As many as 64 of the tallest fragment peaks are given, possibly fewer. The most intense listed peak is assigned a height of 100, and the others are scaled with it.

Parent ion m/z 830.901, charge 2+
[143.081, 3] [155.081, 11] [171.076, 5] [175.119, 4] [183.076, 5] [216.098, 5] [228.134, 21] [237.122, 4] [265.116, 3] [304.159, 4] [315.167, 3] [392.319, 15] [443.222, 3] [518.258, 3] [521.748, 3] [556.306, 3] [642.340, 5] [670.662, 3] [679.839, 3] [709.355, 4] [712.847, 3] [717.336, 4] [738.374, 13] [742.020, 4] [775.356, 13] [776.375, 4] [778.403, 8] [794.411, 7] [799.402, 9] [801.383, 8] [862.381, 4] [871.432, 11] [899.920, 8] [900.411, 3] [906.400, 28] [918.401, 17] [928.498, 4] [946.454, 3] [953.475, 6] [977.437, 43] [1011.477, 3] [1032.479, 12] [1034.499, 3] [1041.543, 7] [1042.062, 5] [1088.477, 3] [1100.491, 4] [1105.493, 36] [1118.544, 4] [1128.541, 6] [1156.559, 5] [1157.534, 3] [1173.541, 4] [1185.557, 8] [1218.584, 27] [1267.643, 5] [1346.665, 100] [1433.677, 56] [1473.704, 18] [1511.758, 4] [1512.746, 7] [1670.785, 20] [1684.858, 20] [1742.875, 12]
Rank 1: VQSQLQAMQEN[Deamidated]VER
Match confidence: 90%
Modifications: deamidation on N11
Theoretical neutral mass: 1659.7886 Da
Explained intensity: 39%
Backbone bonds with an ion: 10 of 13
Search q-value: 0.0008
Observed mass: 1659.787 Da
Fragment annotation: 175.119: y1+, 228.134: b2+, 304.159: y2+, 315.167: b3+, 443.222: b4+, 518.258: y4+, 556.306: b5+, 717.336: y12++, 738.374: b7-NH3+, 775.356: y6+, 906.400: y7+, 977.437: y8+, 1088.477: y9-NH3+, 1105.493: y9+, 1218.584: y10+, 1433.677: y12+

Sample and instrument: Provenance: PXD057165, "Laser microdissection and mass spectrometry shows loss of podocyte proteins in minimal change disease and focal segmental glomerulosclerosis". Source species: Homo sapiens. The sample: material: kidney glomeruli (laser-microdissected, FFPE biopsy); clinical group: primary focal segmental glomerulosclerosis. Digestion enzyme: trypsin. Recorded on Q Exactive.